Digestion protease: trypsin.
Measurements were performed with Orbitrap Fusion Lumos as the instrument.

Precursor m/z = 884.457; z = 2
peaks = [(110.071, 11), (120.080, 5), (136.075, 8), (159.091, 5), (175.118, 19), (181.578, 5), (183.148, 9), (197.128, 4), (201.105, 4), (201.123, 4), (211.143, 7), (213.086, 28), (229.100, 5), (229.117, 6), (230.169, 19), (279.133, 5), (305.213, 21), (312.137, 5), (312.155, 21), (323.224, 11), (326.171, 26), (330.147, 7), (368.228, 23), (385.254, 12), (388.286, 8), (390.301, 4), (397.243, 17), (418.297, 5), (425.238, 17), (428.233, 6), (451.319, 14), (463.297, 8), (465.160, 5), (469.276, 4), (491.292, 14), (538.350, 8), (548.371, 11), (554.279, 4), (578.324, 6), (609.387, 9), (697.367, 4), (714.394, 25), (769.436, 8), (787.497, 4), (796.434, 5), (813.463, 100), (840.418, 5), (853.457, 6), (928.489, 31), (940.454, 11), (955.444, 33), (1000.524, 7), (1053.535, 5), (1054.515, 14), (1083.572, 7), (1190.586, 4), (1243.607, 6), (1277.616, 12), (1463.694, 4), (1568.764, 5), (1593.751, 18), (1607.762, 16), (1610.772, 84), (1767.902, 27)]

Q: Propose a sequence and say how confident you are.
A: (tmtpro)-WSFDDVPMTPLR [very high, 99%]

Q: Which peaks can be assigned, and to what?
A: {"y1": 175.118, "y3": 385.254, "y6": 714.394, "y7": 813.463, "y8": 928.489, "y10": 1190.586, "y11": 1277.616, "b1": 491.292, "b2": 578.324, "b4": 840.418, "b5": 955.444, "b6": 1054.515, "y3-NH3": 368.228, "y4-NH3": 469.276, "y6-NH3": 697.367, "y7-NH3": 796.434, "a1": 463.297, "parent": 1767.902, "internal-PMT-H2O": 312.137, "internal-DVP": 312.155, "internal-PMT": 330.147, "internal-SFDD": 465.160, "F immonium": 120.080, "W immonium": 159.091, "tag ion": 305.213}

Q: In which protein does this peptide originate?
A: BRCA2 and CDKN1A-interacting protein (Bccip, Q9CWI3), residues 282 to 293.

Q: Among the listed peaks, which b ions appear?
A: b1, b2, b4, b5 and b6.

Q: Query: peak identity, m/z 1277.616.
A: The peak at m/z 1277.616 is the ion y11, which here means the last 11 residues (SFDDVPMTPLR), charge 1+.